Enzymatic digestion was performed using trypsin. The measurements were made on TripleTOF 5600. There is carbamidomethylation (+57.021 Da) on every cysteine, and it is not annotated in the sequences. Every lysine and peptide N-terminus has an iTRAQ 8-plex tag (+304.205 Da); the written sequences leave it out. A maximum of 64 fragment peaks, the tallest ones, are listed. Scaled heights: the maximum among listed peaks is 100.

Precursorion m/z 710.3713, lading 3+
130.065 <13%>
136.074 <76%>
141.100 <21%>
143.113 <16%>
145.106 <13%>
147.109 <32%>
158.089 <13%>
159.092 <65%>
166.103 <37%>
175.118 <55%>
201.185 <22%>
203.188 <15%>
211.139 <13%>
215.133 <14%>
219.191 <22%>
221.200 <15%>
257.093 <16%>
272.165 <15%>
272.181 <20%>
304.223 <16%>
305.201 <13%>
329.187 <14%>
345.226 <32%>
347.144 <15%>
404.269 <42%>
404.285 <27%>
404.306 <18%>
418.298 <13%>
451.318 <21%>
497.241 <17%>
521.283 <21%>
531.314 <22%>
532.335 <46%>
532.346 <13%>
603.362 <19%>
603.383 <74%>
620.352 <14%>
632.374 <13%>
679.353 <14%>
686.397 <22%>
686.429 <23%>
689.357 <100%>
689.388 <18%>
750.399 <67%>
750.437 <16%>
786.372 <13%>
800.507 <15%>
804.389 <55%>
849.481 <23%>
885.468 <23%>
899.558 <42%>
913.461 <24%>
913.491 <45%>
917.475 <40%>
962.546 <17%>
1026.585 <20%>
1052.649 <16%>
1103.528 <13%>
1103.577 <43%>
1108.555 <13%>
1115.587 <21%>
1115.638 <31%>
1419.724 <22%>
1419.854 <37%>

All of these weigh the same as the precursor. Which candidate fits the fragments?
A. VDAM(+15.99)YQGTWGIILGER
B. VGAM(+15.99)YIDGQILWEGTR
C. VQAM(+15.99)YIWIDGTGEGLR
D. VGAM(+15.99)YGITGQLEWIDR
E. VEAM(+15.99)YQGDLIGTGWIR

Selected: C, VQAM(+15.99)YIWIDGTGEGLR.

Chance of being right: 99%
Marked peaks:
136.074,imm. Y
159.092,imm. W
175.118,y1+
345.226,y3+
404.285,b1+
532.335,b2+
603.383,b3+
689.357,y7+
750.399,b4+
786.372,y8-H2O+
804.389,y8+
849.481,b5-CH4SO+
913.461,b5+
917.475,y9+
1103.528,y10+